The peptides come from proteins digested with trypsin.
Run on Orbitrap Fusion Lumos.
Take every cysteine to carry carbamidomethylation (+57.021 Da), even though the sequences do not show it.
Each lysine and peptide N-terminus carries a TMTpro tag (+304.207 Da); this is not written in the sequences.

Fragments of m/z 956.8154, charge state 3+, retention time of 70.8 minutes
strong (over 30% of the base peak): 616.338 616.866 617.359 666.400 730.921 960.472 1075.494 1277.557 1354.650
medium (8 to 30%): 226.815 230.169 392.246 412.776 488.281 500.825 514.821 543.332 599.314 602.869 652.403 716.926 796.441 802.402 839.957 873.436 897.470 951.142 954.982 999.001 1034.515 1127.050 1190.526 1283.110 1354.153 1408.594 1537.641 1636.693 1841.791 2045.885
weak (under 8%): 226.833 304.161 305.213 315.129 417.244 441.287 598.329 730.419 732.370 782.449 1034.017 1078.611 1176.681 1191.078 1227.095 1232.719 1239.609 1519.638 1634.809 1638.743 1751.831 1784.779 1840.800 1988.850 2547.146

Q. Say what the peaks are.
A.
m/z 304.161: y2
m/z 305.213: cleaved tag
m/z 315.129: int ADQ
m/z 392.246: b1
m/z 412.776: b2++
m/z 417.244: y3
m/z 441.287: b3++
m/z 488.281: y4
m/z 514.821: b4++
m/z 543.332: b5++
m/z 598.329: y5-H2O
m/z 599.314: y5-NH3
m/z 616.338: y5
m/z 616.866: b6++
m/z 666.400: b7++
m/z 730.921: b8++
m/z 796.441: b9++
m/z 802.402: y7
m/z 839.957: b10++
m/z 873.436: y8
m/z 897.470: b11++
m/z 951.142: prec-NH3+++
m/z 954.982: b12++
m/z 960.472: y9
m/z 1034.017: b14++
m/z 1075.494: y10
m/z 1127.050: b16++
m/z 1190.526: y11
m/z 1191.078: b17++
m/z 1232.719: b6
m/z 1277.557: y12
m/z 1408.594: y13
m/z 1519.638: y14-H2O
m/z 1537.641: y14
m/z 1636.693: y15
m/z 1840.800: y17
m/z 1841.791: y17 13C

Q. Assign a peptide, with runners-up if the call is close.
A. SKGFGFVEMSDDSAADQAIER (very high)

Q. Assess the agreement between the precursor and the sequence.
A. Since the calculated m/z is 956.8158, the error works out to -0.5 ppm.

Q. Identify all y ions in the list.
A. y2, y3, y4, y5, y7, y8, y9, y10, y11, y12, y13, y14, y15 and y17.